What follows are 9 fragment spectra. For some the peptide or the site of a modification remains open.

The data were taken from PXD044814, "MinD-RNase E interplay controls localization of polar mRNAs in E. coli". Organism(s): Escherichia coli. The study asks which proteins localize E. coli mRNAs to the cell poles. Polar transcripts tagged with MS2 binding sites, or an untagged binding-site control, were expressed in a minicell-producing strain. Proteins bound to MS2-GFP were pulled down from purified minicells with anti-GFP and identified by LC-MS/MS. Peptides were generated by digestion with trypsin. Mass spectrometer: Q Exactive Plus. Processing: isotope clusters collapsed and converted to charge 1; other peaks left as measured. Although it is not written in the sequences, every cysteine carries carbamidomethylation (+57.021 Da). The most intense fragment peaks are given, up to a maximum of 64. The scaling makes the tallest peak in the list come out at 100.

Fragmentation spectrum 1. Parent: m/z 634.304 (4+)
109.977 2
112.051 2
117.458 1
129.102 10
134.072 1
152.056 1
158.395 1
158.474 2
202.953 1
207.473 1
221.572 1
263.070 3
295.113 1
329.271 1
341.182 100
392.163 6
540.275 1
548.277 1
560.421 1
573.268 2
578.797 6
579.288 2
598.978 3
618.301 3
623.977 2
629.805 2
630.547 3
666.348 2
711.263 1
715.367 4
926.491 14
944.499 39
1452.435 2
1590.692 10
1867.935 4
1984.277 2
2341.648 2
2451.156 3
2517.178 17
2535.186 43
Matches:
* M[+15.9949]DEFKPEDELKPDPSDRRTGR [0.60]
* anything else [0.40]
Assignments: 341.182 internal KPD | 944.499 y8 | 926.491 y8-H2O | 1590.692 b13 | 578.797 y10++ | 1867.935 y16 | 263.070 b2 | 618.301 prec-CH4SO++++ | 629.805 prec-H2O++++

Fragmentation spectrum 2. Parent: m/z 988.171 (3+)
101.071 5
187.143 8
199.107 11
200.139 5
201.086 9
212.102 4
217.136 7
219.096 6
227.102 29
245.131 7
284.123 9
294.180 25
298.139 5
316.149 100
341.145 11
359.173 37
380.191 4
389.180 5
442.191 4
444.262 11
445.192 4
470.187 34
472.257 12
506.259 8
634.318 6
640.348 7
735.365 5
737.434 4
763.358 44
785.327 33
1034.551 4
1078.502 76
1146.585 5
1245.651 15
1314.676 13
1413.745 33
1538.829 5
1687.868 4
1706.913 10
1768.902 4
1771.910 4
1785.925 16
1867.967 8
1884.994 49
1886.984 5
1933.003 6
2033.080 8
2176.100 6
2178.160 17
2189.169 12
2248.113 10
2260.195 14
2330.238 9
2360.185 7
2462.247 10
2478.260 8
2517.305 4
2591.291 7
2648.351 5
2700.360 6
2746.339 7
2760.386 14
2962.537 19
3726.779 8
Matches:
* LMNLPAPNPEAPREGVVVPPVPDQEPEA [0.90]
Assignments: 316.149 y3 | 1078.502 y10 | 1884.994 b18 | 359.173 b3 | 470.187 internal PDQE | 785.327 y7 | 227.102 internal PE | 294.180 internal VPP | 2178.160 b21 | 1785.925 b17 | 472.257 b4 | 444.262 a4 | 341.145 internal NPE | 199.107 internal PE-CO | 201.086 y2-H2O | 1867.967 b18-NH3 | 506.259 internal PPVPD | 217.136 a2 | 245.131 b2 | 640.348 b6 | 2700.360 y26-H2O | 634.318 internal PPVPDQ | 219.096 y2 | 298.139 y3-H2O | 101.071 Imm-Q | 380.191 internal PAPN | 1768.902 b17-NH3 | 212.102 internal PN | 445.192 y4

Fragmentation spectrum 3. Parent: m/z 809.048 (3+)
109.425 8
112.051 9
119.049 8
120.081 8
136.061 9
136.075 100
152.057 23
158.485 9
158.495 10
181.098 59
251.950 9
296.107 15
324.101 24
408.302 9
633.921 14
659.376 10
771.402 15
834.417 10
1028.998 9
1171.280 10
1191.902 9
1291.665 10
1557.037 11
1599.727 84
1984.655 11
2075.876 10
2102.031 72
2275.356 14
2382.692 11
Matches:
* YCDSVVCHINGYQGIQAALEK [0.60]
* anything else [0.40]
Assignments: 136.075 Imm-Y | 2102.031 y19 | 324.101 b2 | 771.402 y14++ | 296.107 a2 | 1291.665 y12 | 659.376 y6

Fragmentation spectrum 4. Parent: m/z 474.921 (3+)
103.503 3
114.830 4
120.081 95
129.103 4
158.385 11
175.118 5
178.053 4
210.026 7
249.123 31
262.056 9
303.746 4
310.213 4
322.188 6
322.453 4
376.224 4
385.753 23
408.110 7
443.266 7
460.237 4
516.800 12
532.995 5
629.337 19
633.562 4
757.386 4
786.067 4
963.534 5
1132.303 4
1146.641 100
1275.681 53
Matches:
* FENFDINVLRR [0.99]
Assignments: 1146.641 y9 | 120.081 Imm-F | 1275.681 y10 | 249.123 a2 | 385.753 y6++ | 629.337 y10-H2O++ | 516.800 y8++ | 443.266 y7++ | 175.118 y1

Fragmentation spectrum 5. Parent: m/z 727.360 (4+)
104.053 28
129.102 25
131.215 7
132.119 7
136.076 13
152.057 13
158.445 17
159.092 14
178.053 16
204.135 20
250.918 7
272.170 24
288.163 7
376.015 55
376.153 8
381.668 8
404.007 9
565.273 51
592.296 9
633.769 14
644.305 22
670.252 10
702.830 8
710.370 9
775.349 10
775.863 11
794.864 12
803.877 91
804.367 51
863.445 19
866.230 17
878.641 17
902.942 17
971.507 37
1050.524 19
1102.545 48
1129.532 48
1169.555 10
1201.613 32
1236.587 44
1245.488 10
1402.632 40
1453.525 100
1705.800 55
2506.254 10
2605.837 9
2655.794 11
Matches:
* ALQTAGKSDVMVVGFDGTPDGEKAVNDGK [0.90]
Assignments: 803.877 y16++ | 1705.800 y17 | 565.273 y11++ | 1102.545 b11 | 1129.532 y11 | 1402.632 y14 | 971.507 b10 | 1201.613 b12 | 104.053 Imm-M | 129.102 y1-H2O | 644.305 y13++ | 204.135 y2 | 902.942 y18++ | 794.864 y16-H2O++ | 775.349 y15++ | 592.296 b12-H2O++

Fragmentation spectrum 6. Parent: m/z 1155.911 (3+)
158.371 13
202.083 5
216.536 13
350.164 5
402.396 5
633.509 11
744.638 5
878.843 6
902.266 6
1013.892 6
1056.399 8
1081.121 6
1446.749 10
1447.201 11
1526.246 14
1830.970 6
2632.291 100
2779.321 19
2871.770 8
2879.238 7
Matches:
* NSTLSALM[+15.9949]PSETSSQISNATNGIEPPRGYVSIK [0.60]
* anything else [0.40]
Assignments: 2632.291 y25 | 2779.321 y26 | 1446.749 y27++ | 202.083 b2

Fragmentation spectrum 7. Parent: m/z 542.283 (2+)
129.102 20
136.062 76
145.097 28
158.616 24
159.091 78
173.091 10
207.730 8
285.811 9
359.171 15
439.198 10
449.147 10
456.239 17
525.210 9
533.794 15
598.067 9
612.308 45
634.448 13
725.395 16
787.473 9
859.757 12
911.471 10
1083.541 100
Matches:
* TAWIHEQAK [0.90]
Assignments: 159.091 Imm-W | 612.308 y5 | 145.097 a2 | 129.102 y1-H2O | 456.239 y7++ | 725.395 y6 | 359.171 b3 | 911.471 y7 | 173.091 b2

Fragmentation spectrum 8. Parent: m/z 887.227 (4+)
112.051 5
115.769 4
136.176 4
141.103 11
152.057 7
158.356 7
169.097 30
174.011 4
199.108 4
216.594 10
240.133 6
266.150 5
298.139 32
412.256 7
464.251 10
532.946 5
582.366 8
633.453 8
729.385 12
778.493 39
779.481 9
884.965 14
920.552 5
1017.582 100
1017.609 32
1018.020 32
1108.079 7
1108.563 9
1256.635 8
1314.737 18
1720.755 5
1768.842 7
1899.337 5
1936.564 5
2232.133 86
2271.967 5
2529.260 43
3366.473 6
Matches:
* KRPEQPALATFAM[+15.9949]PDVPPAPTPAEPAAPVVAPAPK [0.60]
* anything else [0.40]
Assignments: 2232.133 b21 | 2529.260 b24 | 778.493 y8 | 1017.609 y11 | 298.139 internal PAE | 169.097 internal PA | 1314.737 y14 | 884.965 b16++ | 729.385 b13++ | 141.103 internal PA-CO | 464.251 internal PPAPT | 1256.635 b24-NH3++ | 582.366 y6 | 412.256 y4 | 1108.079 b21-NH3++ | 240.133 internal PAA | 920.552 y10 | 266.150 internal PPA | 199.108 internal PT

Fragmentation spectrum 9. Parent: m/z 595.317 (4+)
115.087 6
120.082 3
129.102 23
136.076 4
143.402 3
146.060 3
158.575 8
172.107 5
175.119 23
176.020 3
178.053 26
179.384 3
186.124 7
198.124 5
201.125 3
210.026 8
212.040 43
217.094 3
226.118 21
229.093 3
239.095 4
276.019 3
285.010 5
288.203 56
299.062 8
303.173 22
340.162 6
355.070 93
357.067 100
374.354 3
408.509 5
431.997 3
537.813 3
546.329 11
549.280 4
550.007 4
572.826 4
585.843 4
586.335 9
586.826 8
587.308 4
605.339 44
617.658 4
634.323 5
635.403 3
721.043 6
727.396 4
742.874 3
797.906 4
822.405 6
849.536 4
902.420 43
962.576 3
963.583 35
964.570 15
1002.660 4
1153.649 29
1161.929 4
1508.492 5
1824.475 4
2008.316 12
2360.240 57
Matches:
* QAQSLAGKGYETPKSNLPSVFR [0.60]
* anything else [0.40]
Assignments: 605.339 y5 | 175.119 y1 | 303.173 y5++ | 822.405 b16-NH3++ | 172.107 a2 | 797.906 y14++ | 572.826 y10++ | 136.076 Imm-Y | 617.658 y17+++ | 120.082 Imm-F